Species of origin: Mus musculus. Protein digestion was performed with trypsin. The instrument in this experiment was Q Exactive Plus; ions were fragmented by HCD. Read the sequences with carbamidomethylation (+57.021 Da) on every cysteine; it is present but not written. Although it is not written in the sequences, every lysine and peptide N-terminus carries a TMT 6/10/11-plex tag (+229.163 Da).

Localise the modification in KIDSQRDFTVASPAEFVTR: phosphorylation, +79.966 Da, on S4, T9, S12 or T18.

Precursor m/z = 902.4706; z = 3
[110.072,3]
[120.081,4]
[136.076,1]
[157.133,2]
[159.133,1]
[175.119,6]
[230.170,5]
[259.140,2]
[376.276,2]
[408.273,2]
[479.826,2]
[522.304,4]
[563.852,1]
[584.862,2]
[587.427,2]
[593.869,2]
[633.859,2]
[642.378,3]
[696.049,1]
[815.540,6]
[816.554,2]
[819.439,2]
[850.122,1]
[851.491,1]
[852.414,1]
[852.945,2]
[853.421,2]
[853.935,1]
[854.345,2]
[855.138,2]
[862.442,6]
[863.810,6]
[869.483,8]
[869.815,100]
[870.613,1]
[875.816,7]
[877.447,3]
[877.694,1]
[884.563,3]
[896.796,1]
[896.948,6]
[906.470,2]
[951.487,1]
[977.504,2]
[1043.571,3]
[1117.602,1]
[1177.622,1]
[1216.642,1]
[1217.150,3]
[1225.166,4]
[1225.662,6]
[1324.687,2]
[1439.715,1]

The modification must be on S4, not on T9, to fit y15++ at 862.442, y12 at 1324.687 and y13 at 1439.715. A fit to y15++ at 862.442, y8 at 906.470 and y12 at 1324.687 is obtained with S4 and not with S12. On the basis of y4 at 522.304, y15++ at 862.442 and y12 at 1324.687, the site that fits is S4, not T18. The modification is assigned to S4: KIDS(ph)QRDFTVASPAEFVTR.

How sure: near certain
Assigned peaks: 120.081 imm F, 175.119 y1, 230.170 tag ion, 259.140 y2-NH3, 408.273 b3++, 522.304 y4, 584.862 b6-H3PO4++, 587.427 b1, 642.378 b7-H3PO4++, 815.540 b3, 819.439 y7, 851.491 b11-H3PO4++, 853.935 y15-NH3++, 862.442 y15++, 869.815 prec-H3PO4+++, 884.563 b4-H3PO4, 896.796 prec-NH3+++, 896.948 y16-H3PO4++, 906.470 y8, 977.504 y9, 1043.571 b15-H3PO4++, 1177.622 y11, 1324.687 y12, 1439.715 y13